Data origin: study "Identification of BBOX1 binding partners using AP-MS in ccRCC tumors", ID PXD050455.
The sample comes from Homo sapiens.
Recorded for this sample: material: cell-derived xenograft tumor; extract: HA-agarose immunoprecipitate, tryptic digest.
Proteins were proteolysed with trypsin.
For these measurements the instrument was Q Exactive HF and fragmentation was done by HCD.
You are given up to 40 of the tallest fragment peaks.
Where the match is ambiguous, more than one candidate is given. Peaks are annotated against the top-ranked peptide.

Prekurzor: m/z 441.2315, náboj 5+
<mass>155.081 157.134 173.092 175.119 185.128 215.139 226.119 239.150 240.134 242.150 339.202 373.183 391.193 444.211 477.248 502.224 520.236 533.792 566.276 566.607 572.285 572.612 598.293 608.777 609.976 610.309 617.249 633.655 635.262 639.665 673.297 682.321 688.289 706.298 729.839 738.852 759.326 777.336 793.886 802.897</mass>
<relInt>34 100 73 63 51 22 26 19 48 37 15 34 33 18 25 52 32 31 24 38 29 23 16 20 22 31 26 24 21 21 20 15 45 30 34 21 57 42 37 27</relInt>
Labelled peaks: 175.119 y1 +R, 391.193 y3 +SE, 520.236 y4 +E, 635.262 y5 +D, 706.298 y6 +A, 777.336 y7 +A, 738.852 y13^2, 802.897 y14^2 +K, 185.128 b2 +LA, 633.655 b18^3, 373.183 y3-H2O, 502.224 y4-H2O, 617.249 y5-H2O, 688.289 y6-H2O, 759.326 y7-H2O, 444.211 y8-H2O^2, 608.777 y11-H2O^2, 673.297 y12-H2O^2, 729.839 y13-H2O^2, 793.886 y14-H2O^2, 339.202 b4-H2O, 157.134 a2, 155.081 int AT-H2O, 173.092 int AT, 242.150 int LQ
Proposed sequence: LATALQKLEEAEKAADESER
Conf.: very strong, 99%
Mods: none
Error: +1.6 ppm
Explained intensity: 71%
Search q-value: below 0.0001
Residues the ladder does not order: L1-A2, T3-Q6, L8-K13